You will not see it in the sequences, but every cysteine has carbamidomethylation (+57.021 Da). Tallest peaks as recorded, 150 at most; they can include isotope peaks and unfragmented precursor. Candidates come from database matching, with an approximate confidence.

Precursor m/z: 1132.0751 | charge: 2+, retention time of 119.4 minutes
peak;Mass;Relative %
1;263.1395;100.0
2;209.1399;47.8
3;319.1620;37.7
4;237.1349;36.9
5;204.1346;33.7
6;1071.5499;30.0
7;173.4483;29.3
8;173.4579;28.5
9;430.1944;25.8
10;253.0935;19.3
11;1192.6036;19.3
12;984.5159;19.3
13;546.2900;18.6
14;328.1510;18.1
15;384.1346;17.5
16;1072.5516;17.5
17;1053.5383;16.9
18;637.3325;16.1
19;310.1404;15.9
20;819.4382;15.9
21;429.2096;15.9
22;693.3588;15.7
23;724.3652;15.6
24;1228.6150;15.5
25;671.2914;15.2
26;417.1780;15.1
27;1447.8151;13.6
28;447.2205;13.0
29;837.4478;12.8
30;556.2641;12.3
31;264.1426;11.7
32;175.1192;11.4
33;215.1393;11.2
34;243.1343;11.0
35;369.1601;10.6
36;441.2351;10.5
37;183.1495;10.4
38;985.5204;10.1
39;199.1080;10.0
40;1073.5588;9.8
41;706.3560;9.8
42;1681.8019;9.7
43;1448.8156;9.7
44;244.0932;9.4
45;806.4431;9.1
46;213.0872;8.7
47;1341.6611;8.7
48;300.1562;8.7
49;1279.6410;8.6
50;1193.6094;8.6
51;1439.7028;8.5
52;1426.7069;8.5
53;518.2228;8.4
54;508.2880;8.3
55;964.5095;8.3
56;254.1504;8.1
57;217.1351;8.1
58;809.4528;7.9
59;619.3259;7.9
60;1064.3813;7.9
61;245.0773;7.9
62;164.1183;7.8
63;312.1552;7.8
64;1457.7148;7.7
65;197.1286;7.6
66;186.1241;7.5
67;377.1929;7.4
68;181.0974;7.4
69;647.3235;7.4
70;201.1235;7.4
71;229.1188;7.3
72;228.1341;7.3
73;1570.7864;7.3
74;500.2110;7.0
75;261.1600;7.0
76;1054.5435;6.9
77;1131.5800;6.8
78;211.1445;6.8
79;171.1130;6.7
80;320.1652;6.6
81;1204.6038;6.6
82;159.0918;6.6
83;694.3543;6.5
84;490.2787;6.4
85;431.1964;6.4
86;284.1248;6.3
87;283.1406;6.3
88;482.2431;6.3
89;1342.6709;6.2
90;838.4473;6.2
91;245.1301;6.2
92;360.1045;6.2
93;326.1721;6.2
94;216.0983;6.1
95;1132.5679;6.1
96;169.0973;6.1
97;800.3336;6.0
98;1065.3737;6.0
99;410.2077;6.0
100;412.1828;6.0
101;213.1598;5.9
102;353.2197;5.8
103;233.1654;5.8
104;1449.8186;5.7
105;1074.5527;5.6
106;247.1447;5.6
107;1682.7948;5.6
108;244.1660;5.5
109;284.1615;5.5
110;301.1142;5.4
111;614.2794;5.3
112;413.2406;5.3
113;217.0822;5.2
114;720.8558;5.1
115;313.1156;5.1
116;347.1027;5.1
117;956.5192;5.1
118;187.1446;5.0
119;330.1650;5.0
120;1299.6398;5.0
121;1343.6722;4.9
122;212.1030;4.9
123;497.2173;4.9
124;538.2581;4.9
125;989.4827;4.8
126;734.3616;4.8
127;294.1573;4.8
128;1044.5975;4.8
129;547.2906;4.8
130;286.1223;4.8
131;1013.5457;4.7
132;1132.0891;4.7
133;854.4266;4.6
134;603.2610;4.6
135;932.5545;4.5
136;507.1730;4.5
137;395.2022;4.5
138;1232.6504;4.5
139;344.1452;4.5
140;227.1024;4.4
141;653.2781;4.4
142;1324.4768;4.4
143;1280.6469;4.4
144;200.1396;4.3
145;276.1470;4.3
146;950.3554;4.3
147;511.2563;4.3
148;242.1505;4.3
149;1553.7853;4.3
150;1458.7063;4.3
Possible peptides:
#1 HVGTLESIFSPMGTLFVQN(+0.98)GK: very high
Modified residues: deamidation on N19
Molecular formula: C102H159N25O31S
Calculated monoisotopic mass: 2262.1355 Da
Share of listed intensity explained: 43%
Backbone bonds with an ion: 16 of 20
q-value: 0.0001
Species: Fusobacterium nucleatum
Precursor neutral mass: 2262.136 Da
Interpreted peaks: a2 at 209.1399, y3 at 319.1620, b2 at 237.1349, y2 at 204.1346, b10 at 1071.5499, y4-17 at 430.1944, y11 at 1192.6036, b9 at 984.5159, y5 at 546.2900, b10 M+1 at 1072.5516, b10-18 at 1053.5383, b6 at 637.3325, b8-18 at 819.4382, y4-18 at 429.2096, y6 at 693.3588, b7 at 724.3652, y4 at 447.2205, b8 at 837.4478, b9 M+1 at 985.5204, b10 M+2 at 1073.5588, b7-18 at 706.3560, y7 at 806.4431, y12 at 1279.6410, y11 M+1 at 1193.6094, b14-18 at 1439.7028, y13 at 1426.7069, b5 at 508.2880, y9 at 964.5095, a8 at 809.4528, b6-18 at 619.3259, int. LES-18 at 312.1552, b14 at 1457.7148, y2-18 at 186.1241, b4-18 at 377.1929, int. PMGTLF at 647.3235, b15 at 1570.7864, b10-18 M+1 at 1054.5435, y3 M+1 at 320.1652, b5-18 at 490.2787, y4-17 M+1 at 431.1964, b8 M+1 at 838.4473, b10 M+3 at 1074.5527, int. QN(+0.98)G at 301.1142, a9 at 956.5192, int. LES at 330.1650, b12 at 1299.6398, b3 at 294.1573, y5 M+1 at 547.2906, int. PMG at 286.1223, b4 at 395.2022, y12 M+1 at 1280.6469, b3-18 at 276.1470, b14 M+1 at 1458.7063

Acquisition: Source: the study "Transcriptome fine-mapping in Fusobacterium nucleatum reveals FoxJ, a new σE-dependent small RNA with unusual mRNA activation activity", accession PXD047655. Organism: Fusobacterium nucleatum subsp. nucleatum ATCC 23726. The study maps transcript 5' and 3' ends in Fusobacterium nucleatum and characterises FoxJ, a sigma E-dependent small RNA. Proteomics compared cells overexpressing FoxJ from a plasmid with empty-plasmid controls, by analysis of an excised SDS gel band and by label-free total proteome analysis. Experimental condition: strain: ATCC 23726; material: cells; genome: NZ_CP028109.1. Proteins were proteolysed with trypsin. Instrument: Orbitrap Fusion (fragmentation by HCD).